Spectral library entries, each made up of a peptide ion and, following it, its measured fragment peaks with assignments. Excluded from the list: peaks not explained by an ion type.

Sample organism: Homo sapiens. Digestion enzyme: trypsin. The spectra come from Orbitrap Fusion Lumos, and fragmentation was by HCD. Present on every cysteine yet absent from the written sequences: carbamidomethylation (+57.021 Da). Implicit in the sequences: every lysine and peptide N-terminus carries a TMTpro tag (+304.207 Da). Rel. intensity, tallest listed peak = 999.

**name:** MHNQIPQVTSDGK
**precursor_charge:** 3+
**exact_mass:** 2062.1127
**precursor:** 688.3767
    m/z (Th)       height          Ion
     198.123           76 internal PQ-CO
     226.118          443  internal PQ
     243.108           47  internal NQ
     287.160          190       b2(2+)
     305.214           68  cleaved tag
     325.186          136 internal PQV
     344.181          619       b3(2+)
     380.167           26 internal HNQ
     399.205           35   b4-H2O(2+)
     399.697           94   b4-NH3(2+)
     408.211          999       b4(2+)
     408.259           36           a1
     426.234           24 internal PQVT
     436.254          242           b1
     451.319          109           y1
     456.240           25   b5-NH3(2+)
     464.752          164       b5(2+)
     508.341          351           y2
     545.319           59           a2
     568.316           47       y8(2+)
     573.313          249           b2
     577.308           27       b7(2+)
     623.367          152           y3
     659.360           43           a3
     710.399          248           y4
     787.419          113           a4
     793.437           26       y5-H2O
     811.447          428           y5
     815.414          485           b4
     900.503          129           a5
     910.514          199           y6
     911.470           24       b5-NH3
     928.497          248           b5
    1021.546           46       y7-NH3
    1038.572           38           y7
    1117.613           32       y8-H2O
    1135.625          301           y8
$$$$
Confidence: almost certain, 99%

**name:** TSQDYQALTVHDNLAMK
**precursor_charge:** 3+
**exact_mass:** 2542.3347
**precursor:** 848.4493
    m/z (Th)       height          Ion
     136.075          371   immonium Y
     305.213          595  cleaved tag
     451.319          999           y1
     582.359          242           y2
     621.351          136           b3
     653.396          223           y3
     736.378          793           b4
     899.441          254           b5
    1027.499          329           b6
    1098.536          334           b7
    1132.610          192           y7
    1211.619          151           b8
$$$$
Confidence: almost certain, 99%

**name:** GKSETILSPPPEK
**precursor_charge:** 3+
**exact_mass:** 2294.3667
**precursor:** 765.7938
    m/z (Th)       height          Ion
     157.097           62 internal SP-CO
     185.091           41  internal SP
     195.112           55  internal PP
     305.213          140  cleaved tag
     324.154           47 internal PPE
     339.210          267       y3(2+)
     387.736          609       y4(2+)
     436.263          147       y5(2+)
     451.319          368           y1
     505.808          168       b4(2+)
     547.328           60   b5-H2O(2+)
     556.332          589       b5(2+)
     580.361          123           y2
     603.869           65   b6-H2O(2+)
     612.874          436       b6(2+)
     669.416          252       b7(2+)
     677.413          795           y3
     703.926          247   b8-H2O(2+)
     712.932          211       b8(2+)
     774.465          999           y4
     794.535           44           b2
     871.518          641           y5
     958.549          133           y6
    1010.608           93           b4
    1083.661           49           a5
    1111.657          148           b5
    1196.745           66           a6
    1224.740          165           b6
    1268.733           46       y9-NH3
    1269.738           53   y9-NH3 13C
    1337.823          126           b7
    1396.859           44           a8
    1406.848           50       b8-H2O
    1424.854           59           b8
$$$$
Confidence: almost certain, 99%